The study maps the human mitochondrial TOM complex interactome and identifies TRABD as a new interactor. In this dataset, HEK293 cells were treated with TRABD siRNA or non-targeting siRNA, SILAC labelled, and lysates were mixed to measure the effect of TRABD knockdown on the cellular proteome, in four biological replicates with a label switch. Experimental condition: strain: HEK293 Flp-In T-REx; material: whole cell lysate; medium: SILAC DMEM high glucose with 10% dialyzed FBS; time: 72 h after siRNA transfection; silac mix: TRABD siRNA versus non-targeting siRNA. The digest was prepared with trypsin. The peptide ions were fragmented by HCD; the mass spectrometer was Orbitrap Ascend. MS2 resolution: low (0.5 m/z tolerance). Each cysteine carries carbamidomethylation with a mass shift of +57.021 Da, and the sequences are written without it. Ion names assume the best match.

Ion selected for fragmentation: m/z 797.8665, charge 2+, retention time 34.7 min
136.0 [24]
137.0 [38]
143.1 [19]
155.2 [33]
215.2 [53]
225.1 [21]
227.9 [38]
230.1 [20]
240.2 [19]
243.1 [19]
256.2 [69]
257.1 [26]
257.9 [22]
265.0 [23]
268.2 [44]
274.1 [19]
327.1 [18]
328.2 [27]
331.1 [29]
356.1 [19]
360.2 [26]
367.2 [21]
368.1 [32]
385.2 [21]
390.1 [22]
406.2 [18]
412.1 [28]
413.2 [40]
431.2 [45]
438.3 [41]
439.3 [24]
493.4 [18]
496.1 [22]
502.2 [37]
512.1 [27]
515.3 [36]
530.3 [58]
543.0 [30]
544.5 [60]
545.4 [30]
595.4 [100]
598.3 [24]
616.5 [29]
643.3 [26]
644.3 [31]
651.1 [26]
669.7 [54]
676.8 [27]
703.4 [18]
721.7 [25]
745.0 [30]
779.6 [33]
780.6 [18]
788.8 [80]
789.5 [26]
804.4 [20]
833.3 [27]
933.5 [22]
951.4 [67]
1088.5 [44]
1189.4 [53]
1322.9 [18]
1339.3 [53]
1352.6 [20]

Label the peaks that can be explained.
mz,ion
155.2,y1+
256.2,y2+
703.4,y6+
804.4,y7+
951.4,y8+
1088.5,y9+
1189.4,y10+
595.4,y10++
1352.6,y11+
676.8,y11++
243.1,b2+
406.2,b3+
644.3,b5+
137.0,y1-H2O+
933.5,y8-H2O+
225.1,b2-H2O+
215.2,a2+
788.8,precursor-H2O++
136.0,Imm-Y

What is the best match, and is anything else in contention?
EIYTHFTCATDTK(+8) - near certain